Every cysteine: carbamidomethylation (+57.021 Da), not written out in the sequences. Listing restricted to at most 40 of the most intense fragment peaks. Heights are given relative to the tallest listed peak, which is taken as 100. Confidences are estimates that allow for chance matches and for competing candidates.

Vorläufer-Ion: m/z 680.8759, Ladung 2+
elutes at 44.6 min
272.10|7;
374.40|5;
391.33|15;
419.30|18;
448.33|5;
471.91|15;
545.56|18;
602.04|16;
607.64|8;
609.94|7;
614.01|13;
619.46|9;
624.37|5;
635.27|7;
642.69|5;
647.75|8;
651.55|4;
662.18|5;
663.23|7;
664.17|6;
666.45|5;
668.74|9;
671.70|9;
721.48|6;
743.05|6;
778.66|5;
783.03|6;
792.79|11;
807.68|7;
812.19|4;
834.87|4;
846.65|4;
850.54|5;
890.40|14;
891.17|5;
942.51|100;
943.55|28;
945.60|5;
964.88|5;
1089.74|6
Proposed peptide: SALFPAVNICLR (confidence 90%)
Modifications: only the fixed ones
Precursor mass error: +2.9 ppm
Matched intensity: 56%
Bond coverage: 4 of 11
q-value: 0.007
From protein: Interphotoreceptor matrix proteoglycan 1 (Impg1, F1LQ01)
Neutral mass: 1359.737 Da
Fragment annotation:
  448.33 y3
  942.51 y8
  471.91 y8^2
  1089.74 y9
  545.56 y9^2
  602.04 y10^2
  272.10 b3
  419.30 b4
  391.33 a4
  671.70 p-H2O^2
  943.55 y8 13C

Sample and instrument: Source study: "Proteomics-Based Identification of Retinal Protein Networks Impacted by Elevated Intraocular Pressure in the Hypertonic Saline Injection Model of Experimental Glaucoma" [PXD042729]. The biological source of the sample is Rattus norvegicus. The enzyme used for digestion was trypsin. The instrument was LTQ Orbitrap Velos. Expect fragment mass errors of up to 0.5 m/z.